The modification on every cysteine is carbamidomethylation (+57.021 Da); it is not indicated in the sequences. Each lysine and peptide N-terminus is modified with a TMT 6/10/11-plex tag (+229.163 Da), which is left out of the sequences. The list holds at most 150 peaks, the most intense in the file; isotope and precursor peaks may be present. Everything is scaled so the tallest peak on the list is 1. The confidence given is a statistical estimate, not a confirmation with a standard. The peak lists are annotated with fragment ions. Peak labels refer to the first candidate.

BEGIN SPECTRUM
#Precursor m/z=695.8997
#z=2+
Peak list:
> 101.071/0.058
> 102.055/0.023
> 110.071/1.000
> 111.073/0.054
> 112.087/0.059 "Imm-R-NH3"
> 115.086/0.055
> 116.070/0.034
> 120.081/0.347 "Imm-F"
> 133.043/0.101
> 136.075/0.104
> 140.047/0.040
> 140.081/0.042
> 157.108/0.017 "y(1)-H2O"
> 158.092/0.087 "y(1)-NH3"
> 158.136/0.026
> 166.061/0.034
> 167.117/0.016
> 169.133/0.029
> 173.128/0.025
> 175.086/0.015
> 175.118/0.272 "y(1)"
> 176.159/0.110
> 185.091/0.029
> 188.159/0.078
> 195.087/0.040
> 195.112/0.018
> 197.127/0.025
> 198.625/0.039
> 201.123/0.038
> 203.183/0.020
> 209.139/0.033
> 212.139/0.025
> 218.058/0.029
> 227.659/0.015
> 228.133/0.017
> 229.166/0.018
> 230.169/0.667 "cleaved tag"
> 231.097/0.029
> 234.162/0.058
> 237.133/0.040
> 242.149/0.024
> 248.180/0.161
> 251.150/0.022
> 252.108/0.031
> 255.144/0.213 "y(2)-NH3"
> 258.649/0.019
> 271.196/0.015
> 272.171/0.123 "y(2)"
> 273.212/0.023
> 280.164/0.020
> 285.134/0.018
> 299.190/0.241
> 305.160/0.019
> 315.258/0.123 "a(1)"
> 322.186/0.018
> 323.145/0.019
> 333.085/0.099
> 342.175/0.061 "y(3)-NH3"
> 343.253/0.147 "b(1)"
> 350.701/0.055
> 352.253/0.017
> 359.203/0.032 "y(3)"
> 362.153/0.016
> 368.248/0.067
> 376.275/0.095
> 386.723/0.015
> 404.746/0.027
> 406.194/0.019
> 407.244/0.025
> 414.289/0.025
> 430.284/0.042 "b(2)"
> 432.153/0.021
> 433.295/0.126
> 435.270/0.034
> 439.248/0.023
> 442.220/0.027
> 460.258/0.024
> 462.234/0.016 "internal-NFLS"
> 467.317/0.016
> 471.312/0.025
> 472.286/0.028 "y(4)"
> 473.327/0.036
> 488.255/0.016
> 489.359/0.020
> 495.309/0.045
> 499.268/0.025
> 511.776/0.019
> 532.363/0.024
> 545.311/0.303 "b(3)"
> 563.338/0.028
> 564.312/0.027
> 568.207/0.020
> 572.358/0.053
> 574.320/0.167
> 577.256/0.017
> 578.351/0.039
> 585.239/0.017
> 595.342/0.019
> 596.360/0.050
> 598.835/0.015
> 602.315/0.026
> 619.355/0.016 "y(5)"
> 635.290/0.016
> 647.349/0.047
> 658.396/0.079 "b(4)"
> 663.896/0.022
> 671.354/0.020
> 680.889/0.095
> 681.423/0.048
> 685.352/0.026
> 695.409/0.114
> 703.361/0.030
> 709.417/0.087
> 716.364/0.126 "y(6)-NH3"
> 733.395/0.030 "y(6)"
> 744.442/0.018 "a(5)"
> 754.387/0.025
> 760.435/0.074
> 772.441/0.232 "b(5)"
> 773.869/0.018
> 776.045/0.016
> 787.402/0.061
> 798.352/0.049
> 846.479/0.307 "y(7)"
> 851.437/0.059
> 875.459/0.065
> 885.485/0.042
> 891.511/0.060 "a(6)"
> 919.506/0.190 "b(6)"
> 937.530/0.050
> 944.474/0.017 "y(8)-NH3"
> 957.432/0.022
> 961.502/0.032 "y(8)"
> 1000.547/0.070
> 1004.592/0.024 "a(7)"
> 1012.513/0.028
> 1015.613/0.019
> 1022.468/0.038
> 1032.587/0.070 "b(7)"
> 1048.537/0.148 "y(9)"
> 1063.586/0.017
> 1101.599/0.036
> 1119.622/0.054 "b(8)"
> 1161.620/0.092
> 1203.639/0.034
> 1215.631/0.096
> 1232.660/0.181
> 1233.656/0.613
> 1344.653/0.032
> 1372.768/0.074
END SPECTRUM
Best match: LSDINFLSPR [almost certain, 99%]
Modified residues: only the fixed ones
Molecular formula: C60[13C]4H104N15[15N]O18
Precursor error: +2.1 ppm
Matched intensity: 37%
Bonds covered: 9 of 9
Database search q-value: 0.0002
Organism: Nematostella vectensis

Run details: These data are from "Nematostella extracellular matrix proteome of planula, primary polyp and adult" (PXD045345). The material is from Nematostella vectensis. The sample: material: decellularized mesoglea (extracellular matrix). For digestion, trypsin was used. For these measurements the instrument was Q Exactive.